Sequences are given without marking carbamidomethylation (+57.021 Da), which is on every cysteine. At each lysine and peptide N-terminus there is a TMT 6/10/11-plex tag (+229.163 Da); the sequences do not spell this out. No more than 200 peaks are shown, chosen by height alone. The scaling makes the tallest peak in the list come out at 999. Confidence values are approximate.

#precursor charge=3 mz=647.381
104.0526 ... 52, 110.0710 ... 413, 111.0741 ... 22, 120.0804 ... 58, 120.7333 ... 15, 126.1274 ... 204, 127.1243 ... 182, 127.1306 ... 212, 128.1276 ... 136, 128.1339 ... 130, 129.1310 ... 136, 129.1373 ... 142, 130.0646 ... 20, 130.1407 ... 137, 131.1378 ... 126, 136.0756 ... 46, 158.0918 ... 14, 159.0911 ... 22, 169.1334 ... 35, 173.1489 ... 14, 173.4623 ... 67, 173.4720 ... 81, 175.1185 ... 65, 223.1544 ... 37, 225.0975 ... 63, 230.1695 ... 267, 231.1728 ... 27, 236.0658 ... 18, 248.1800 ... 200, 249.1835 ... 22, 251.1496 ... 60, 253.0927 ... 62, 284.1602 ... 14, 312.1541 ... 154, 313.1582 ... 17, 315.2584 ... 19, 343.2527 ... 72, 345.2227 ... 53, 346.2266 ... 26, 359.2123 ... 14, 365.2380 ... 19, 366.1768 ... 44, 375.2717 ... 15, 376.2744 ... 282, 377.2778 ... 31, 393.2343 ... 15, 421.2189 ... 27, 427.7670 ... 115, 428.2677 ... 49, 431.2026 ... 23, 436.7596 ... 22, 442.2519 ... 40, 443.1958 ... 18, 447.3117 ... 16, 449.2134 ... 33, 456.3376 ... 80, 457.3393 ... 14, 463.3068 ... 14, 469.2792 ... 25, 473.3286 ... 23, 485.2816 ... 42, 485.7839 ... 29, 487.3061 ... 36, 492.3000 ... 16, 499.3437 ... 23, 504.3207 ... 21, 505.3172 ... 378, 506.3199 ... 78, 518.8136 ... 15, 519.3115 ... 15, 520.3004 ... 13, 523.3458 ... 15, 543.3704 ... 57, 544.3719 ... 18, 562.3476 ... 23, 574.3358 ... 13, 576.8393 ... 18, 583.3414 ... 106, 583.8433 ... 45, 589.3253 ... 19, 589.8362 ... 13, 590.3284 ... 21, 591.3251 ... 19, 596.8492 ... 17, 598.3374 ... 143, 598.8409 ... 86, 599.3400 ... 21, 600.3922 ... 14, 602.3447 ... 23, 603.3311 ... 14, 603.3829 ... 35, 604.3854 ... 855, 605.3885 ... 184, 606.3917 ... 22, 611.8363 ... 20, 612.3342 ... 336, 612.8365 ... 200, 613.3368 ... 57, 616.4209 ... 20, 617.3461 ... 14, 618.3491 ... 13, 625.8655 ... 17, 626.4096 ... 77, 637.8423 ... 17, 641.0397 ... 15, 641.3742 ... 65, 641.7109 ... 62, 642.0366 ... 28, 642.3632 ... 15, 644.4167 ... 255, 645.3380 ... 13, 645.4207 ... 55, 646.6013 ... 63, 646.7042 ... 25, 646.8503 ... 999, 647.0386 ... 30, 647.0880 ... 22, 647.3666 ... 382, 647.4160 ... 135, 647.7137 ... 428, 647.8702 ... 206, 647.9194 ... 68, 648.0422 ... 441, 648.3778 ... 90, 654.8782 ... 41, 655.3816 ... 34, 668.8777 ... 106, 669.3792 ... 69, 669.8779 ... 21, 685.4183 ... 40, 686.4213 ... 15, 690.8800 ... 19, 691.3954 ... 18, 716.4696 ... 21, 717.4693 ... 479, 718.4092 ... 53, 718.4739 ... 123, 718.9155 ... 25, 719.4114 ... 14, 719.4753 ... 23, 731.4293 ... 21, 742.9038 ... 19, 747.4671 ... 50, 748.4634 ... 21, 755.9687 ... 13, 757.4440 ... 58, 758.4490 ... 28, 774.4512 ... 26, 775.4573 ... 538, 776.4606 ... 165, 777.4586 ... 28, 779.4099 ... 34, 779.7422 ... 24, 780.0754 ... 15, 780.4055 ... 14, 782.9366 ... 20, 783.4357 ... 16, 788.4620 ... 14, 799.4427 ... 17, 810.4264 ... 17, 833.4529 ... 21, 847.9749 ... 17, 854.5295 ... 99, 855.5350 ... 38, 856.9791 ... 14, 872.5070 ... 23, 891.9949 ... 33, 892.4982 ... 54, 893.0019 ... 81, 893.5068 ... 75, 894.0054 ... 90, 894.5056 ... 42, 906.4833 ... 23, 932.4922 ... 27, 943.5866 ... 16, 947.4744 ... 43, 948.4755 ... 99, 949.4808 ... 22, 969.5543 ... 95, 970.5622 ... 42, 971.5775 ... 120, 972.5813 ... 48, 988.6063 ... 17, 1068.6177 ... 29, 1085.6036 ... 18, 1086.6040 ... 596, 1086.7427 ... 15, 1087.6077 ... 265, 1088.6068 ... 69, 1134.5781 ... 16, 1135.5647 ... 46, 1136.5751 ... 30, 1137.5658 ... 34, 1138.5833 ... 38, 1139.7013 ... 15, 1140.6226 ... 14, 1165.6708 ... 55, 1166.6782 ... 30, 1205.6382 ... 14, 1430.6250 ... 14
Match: LISTMPVDHLVEK (confidence 99%)
Modified residues: only the fixed ones | Formula: C82[13C]8H152N18[15N]2O24S | Calculated monoisotopic mass: 1939.1218 Da | Intensity explained: 62% | Backbone bonds with an ion: 12 of 12 | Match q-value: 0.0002 | Protein match: UDP-galactopyranose mutase-like protein (CTHT_0002740, G0RZF1) | Protein positions: 263-275 | Observed mass: 1939.121 Da | Residues whose order the peaks leave open: none
What each peak is: 376.2744 y1, 505.3172 y2, 604.3854 y3, 717.4693 y4, 854.5295 y5, 427.7670 y5^2, 969.5543 y6, 485.2816 y6^2, 1068.6177 y7, 1165.6708 y8, 583.3414 y8^2, 742.9038 y11^2, 799.4427 y12^2, 343.2527 b1, 456.3376 b2, 543.3704 b3, 644.4167 b4, 775.4573 b5, 872.5070 b6, 971.5775 b7, 1086.6040 b8, 612.3342 b9^2, 668.8777 b10^2, 718.4092 b11^2, 782.9366 b12^2, 487.3061 y2-H2O, 574.3358 y8-H2O^2, 626.4096 b4-H2O, 757.4440 b5-H2O, 603.3311 b9-H2O^2, 315.2584 a1, 616.4209 a4, 747.4671 a5, 943.5866 a7, 641.3742 p-H2O^3, 970.5622 p^2, 223.1544 internal-HL-CO, 225.0975 internal-DH-CO, 251.1496 internal-HL, 253.0927 internal-DH, 312.1541 internal-PVD, 366.1768 internal-DHL, 443.1958 internal-MPVD, 449.2134 internal-PVDH, 104.0526 immonium M, 110.0710 immonium H, 230.1695 intact tag, 126.1274 reporter ion, 127.1243 reporter ion, 127.1306 reporter ion, 128.1276 reporter ion, 128.1339 reporter ion, 129.1310 reporter ion, 129.1373 reporter ion, 130.1407 reporter ion, 131.1378 reporter ion, 111.0741 immonium H 13C, 231.1728 intact tag 13C, 313.1582 internal-PVD 13C, 377.2778 y1 13C, 428.2677 y5^2 13C, 457.3393 b2 13C, 485.7839 y6^2 13C, 506.3199 y2 13C, 544.3719 b3 13C, 583.8433 y8^2 13C, 605.3885 y3 13C, 606.3917 y3 13C2, 612.8365 b9^2 13C, 613.3368 b9^2 13C2, 641.7109 p-H2O^3 13C, 645.4207 b4 13C, 669.3792 b10^2 13C, 669.8779 b10^2 13C2, 718.4739 y4 13C, 718.9155 b11^2 13C, 719.4114 b11^2 13C2, 719.4753 y4 13C2, 758.4490 b5-H2O 13C, 776.4606 b5 13C, 777.4586 b5 13C2, 783.4357 b12^2 13C, 855.5350 y5 13C, 972.5813 b7 13C, 1087.6077 b8 13C, 1088.6068 b8 13C2, 1166.6782 y8 13C

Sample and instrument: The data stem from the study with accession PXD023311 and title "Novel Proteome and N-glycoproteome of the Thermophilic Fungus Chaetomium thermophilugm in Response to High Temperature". The sample under study is from Thermochaetoides thermophila. Sample conditions: strain: CGMCC 3.17990; material: mycelium; medium: CCM medium; time: 3 days growth; temperature: 30, 50 and 55 °C mixed in one TMT set; fraction: 9. Proteins were digested with trypsin. Measured on Q Exactive Plus (HCD).